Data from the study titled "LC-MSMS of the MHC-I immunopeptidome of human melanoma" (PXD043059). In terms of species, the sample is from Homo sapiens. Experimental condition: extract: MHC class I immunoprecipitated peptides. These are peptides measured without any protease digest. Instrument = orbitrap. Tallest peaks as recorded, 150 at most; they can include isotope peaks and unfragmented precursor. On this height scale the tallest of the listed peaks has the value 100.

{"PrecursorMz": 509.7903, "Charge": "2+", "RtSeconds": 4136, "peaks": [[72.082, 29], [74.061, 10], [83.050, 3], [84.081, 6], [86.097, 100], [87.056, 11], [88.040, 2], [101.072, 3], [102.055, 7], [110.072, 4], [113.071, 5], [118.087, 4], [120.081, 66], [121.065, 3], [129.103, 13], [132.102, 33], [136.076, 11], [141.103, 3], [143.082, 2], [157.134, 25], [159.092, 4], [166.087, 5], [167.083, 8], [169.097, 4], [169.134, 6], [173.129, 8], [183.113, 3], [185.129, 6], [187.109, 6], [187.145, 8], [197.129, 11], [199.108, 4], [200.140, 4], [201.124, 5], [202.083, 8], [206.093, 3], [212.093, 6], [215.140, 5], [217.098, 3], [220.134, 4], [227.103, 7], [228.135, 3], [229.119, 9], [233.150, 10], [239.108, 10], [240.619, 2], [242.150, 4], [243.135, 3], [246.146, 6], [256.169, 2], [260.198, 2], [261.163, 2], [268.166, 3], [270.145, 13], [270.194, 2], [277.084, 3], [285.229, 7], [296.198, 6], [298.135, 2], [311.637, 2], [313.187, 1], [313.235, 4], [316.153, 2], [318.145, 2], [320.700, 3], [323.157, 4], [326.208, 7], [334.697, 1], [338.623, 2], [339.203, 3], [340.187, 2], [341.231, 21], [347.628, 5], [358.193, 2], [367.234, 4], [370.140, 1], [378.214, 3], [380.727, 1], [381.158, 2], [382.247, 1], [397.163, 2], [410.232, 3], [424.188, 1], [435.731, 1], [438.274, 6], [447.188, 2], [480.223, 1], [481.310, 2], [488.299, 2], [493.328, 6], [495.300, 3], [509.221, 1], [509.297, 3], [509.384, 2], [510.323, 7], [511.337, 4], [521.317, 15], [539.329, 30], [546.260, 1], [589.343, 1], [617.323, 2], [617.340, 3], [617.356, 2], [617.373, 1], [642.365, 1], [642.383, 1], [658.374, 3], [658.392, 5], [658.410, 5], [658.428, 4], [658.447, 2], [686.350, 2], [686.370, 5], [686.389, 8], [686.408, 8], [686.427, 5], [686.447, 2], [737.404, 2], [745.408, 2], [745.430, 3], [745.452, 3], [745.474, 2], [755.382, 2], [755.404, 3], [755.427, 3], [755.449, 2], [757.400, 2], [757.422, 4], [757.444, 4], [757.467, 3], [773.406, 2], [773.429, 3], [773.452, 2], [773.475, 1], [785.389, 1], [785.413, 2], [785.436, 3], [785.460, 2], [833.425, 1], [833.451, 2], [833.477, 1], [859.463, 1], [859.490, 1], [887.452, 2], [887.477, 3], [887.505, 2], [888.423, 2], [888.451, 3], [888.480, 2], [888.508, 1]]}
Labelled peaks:
  74.061 Imm-T
  86.097 Imm-L/I
  87.056 Imm-N
  120.081 Imm-F
  132.102 y1
  141.103 int. AP-CO
  157.134 int. LA-CO
  169.097 int. AP
  185.129 int. LA
  199.108 int. PT
  202.083 int. SN
  228.135 y2-H2O
  229.119 y2-NH3
  246.146 y2
  261.163 b5-H2O^2+
  270.145 int. APT
  270.194 b2
  313.235 a3
  316.153 y3-NH3
  334.697 b6-H2O^2+
  341.231 b3
  378.214 b7-H2O^2+
  435.731 b8-NH3^2+
  511.337 a5
  521.317 b5-H2O
  539.329 b5
  686.389 b6
  755.427 b7-H2O
  773.429 b7
  887.477 b8
Suggested sequence: RLAPTFSNL
Confidence: high, 99%
Modifications: none | Elemental formula: C46H75N13O13 | Error: +5.2 ppm | Intensity explained: 47% | Bonds covered: 6 of 8 | Protein match: Nonsense-mediated mRNA decay factor SMG5 (SMG5, Q9UPR3) | Protein positions: 582-590 | Species: Homo sapiens | Precursor neutral mass: 1017.566 Da | Residues whose order the peaks leave open: R1-L2, P4-T5